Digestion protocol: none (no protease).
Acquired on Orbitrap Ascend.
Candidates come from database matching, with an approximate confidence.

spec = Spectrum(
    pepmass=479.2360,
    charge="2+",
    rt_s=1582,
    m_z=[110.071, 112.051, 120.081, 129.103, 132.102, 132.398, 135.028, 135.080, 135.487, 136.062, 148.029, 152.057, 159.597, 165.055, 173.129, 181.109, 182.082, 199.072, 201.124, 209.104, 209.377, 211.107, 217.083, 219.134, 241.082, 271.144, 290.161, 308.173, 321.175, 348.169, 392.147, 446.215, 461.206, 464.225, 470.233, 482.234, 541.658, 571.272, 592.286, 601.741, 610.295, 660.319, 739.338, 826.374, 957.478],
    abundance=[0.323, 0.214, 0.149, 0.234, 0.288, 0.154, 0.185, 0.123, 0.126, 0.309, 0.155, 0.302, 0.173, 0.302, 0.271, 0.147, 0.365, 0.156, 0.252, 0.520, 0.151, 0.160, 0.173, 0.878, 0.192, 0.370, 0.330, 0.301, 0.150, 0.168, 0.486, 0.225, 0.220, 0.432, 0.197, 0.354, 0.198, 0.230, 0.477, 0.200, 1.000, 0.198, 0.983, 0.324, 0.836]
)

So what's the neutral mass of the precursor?
The expression (m/z − 1.00728) × 2 evaluates to 956.457 Da.

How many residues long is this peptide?
9 residues in total.

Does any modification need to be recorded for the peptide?
No reportable modification.

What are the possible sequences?
HAVSSQESL [99%]

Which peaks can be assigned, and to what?
132.102 y1, 219.134 y2, 209.104 b2, 308.173 b3, 482.234 b5, 610.295 b6, 739.338 b7, 826.374 b8, 201.124 y2-H2O, 290.161 b3-H2O, 464.225 b5-H2O, 592.286 b6-H2O, 181.109 a2, 470.233 precursor-H2O 2+, 199.072 int(ES-H2O), 217.083 int(ES), 110.071 Imm-H

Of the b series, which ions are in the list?
b2, b3, b5, b6, b7 and b8.

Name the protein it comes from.
Probable E3 ubiquitin-protein ligase HECTD4 (HECTD4, Q9Y4D8), residues 3106 to 3114.

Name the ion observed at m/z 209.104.
Identity of m/z 209.104: b2 - the first 2 residues (HA), charge 1+.